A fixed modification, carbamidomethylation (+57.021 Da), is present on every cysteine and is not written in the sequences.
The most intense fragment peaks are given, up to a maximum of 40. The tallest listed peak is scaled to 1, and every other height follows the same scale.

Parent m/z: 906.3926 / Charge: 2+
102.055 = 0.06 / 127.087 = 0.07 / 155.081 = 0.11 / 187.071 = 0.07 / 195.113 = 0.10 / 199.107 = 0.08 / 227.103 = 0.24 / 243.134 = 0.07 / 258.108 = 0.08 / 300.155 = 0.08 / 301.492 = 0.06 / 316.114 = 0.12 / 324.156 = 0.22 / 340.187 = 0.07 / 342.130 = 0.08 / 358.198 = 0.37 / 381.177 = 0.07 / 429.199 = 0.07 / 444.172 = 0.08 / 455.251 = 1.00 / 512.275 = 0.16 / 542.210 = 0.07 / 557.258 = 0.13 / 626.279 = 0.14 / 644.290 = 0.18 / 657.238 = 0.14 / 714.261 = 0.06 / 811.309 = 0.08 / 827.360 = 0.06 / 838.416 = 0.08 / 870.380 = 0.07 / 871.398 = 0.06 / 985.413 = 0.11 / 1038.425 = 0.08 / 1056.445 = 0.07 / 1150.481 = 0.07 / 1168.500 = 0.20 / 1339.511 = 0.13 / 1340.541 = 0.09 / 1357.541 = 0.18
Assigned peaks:
102.055 imm E
127.087 internal-GP-CO
155.081 internal-GP
187.071 internal-GE
195.113 internal-PP
199.107 internal-PE-CO
227.103 internal-PE
243.134 y2-H2O
258.108 internal-EQ
300.155 b3
316.114 internal-GEE
324.156 internal-PPE
340.187 y3-H2O
342.130 internal-PED
358.198 y3
381.177 internal-GPPE
429.199 b4
444.172 internal-GEEQ
455.251 y4
512.275 y5
542.210 internal-PEDAE
557.258 b5
626.279 b6-H2O
644.290 b6
657.238 internal-PEDAED
870.380 b8
985.413 b9
1056.445 b10
1168.500 y11
1357.541 b13
Proposed peptides:
* IGEEQSPEDAEDGPPEL | very high, 99%
Modified residues: none
Calculated mass: 1810.7745 Da
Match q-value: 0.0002
Observed mass: 1810.771 Da
Cleavage: one end was not made by the enzyme
Residues the ladder does not order: I1-E3, P7-E8, E11-D12, P15-L17

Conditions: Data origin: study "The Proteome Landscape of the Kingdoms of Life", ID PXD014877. Sample details: organism: Gallus gallus; fraction: high-pH fraction 7. Proteolytic enzyme: trypsin. Spectra were recorded on Q Exactive using HCD fragmentation.